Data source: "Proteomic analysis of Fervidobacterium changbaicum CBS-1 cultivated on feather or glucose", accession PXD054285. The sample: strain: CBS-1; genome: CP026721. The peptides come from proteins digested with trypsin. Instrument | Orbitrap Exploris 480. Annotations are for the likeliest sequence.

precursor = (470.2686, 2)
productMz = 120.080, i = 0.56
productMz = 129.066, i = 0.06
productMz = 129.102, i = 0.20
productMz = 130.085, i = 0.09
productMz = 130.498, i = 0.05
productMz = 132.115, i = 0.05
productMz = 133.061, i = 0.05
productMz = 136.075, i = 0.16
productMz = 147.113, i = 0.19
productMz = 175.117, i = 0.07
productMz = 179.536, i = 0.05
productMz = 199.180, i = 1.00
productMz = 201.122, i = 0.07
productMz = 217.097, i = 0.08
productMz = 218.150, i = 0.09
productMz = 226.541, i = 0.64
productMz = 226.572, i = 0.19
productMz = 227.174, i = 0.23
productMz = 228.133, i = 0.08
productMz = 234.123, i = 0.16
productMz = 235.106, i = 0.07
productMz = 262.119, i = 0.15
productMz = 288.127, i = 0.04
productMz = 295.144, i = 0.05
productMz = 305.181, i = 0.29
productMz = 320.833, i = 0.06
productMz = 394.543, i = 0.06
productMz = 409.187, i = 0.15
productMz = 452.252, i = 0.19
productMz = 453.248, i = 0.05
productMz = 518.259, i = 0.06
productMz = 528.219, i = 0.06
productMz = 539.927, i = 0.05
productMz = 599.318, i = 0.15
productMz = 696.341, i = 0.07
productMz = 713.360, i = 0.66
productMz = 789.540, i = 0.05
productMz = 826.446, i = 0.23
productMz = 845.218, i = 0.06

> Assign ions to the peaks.
120.080,imm. F
129.102,y1-H2O
130.085,y1-NH3
147.113,y1
199.180,a2
201.122,y2-NH3
217.097,int FS-H2O
218.150,y2
227.174,b2
228.133,int LN
234.123,int NF-CO
235.106,int FS
262.119,int NF
295.144,int FF
305.181,y3
409.187,int NFF
452.252,y4
599.318,y5
696.341,y6-NH3
713.360,y6
826.446,y7

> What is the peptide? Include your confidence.
LLNFFSAK (99%)

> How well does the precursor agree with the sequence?
Against the calculated m/z of 470.2686, the error is +0.1 ppm.